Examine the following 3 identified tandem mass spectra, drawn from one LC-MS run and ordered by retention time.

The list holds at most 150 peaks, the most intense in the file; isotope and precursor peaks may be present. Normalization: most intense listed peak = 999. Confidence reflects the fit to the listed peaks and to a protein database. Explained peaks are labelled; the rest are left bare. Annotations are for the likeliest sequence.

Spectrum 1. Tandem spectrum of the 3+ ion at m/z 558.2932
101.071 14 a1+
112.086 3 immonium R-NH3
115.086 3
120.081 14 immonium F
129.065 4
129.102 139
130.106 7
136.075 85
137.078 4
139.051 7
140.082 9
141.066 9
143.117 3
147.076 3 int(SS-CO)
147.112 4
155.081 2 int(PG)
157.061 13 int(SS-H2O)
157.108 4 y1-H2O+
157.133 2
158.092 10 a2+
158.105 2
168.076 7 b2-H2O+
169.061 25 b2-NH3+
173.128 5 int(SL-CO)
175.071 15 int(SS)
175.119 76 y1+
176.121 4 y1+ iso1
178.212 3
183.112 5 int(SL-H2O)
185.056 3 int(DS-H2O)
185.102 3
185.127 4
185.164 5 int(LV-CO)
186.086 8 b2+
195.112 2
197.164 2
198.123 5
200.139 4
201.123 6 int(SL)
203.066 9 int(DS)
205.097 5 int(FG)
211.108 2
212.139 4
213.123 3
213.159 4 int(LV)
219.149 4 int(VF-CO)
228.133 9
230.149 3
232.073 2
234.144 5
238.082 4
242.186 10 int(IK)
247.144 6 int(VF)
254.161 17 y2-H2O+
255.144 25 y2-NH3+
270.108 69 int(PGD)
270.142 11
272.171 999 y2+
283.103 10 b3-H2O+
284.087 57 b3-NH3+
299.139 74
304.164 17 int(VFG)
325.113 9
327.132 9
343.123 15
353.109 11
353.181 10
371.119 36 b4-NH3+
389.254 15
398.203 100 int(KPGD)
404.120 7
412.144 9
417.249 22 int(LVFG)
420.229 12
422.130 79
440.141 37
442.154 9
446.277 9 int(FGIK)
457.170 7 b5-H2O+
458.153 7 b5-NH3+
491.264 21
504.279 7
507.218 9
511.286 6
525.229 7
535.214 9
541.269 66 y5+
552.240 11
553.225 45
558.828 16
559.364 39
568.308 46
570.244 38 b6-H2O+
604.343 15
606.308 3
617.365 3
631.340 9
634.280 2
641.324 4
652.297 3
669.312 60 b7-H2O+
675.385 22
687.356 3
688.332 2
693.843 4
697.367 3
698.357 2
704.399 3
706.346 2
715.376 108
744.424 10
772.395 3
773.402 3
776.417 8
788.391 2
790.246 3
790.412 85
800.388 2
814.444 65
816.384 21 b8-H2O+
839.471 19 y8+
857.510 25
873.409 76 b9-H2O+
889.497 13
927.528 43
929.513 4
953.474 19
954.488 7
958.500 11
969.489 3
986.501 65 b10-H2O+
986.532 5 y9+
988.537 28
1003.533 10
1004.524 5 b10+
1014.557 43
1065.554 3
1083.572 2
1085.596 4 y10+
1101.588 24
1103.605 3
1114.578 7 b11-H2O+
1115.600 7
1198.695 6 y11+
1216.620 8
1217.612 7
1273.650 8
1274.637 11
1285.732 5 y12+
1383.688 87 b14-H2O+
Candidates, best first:
1. QGDSSLVFGIKPGDPR [very likely]
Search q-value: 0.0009; Measured neutral mass: 1671.858 Da

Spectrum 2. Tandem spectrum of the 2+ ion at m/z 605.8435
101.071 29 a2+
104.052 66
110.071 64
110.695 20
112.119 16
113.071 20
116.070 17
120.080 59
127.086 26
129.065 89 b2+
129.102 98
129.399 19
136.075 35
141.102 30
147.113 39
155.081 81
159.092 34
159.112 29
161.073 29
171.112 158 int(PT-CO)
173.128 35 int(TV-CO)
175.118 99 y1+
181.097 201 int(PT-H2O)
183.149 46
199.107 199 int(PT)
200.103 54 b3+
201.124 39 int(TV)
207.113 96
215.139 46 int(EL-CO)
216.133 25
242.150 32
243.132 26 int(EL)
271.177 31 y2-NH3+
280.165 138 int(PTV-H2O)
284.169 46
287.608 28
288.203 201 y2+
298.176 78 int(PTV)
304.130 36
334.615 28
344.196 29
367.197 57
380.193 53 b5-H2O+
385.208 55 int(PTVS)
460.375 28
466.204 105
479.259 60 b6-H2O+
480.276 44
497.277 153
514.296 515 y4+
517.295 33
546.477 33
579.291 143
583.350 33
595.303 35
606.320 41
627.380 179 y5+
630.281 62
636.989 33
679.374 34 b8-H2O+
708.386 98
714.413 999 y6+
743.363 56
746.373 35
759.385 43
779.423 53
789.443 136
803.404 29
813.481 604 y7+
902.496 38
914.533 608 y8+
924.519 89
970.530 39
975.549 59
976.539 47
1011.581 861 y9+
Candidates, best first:
1. AGAPTVSLPELR [near certain]
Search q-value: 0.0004; Measured neutral mass: 1209.672 Da

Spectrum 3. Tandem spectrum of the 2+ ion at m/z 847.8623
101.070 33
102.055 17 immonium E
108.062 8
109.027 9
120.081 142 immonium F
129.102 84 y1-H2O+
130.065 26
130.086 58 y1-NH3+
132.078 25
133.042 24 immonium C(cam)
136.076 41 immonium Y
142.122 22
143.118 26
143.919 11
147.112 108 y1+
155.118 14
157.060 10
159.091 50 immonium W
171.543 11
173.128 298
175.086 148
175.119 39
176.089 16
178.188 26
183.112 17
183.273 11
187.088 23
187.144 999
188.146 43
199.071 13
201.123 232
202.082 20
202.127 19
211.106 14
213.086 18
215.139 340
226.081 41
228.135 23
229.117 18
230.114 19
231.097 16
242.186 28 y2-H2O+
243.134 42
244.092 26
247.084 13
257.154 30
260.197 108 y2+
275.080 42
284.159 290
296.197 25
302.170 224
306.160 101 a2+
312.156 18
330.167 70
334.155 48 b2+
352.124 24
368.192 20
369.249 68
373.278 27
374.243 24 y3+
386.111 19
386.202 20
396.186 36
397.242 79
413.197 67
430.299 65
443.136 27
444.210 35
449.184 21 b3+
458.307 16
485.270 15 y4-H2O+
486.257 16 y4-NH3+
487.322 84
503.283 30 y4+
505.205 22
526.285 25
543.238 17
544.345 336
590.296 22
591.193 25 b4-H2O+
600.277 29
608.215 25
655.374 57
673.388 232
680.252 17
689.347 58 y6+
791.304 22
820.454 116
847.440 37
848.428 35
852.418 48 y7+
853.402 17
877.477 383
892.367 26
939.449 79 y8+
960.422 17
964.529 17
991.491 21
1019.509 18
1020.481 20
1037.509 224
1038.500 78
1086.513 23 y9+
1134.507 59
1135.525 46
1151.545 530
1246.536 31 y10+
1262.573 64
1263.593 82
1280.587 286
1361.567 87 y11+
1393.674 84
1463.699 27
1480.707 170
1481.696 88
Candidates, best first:
1. FWDC(+57.02)FSYGEENLK [very likely]
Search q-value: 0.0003; Measured neutral mass: 1693.710 Da
Likely interfering peptide: TISLENC(+57.02)GFEGGGLLK/2 at m/z 847.92, with b2+ 215.14, b3+ 302.17, y5+ 487.32, y6+ 544.35, y7+ 673.39, y8+ 820.45, y9+ 877.48, y10+ 1037.51, y13+ 1393.67, y14+ 1480.71

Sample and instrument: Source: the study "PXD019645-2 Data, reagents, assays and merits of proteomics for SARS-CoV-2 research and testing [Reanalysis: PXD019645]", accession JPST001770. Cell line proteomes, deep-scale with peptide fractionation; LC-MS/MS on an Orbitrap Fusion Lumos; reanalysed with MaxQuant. The peptides result from digestion with trypsin. Recorded on Orbitrap Fusion Lumos.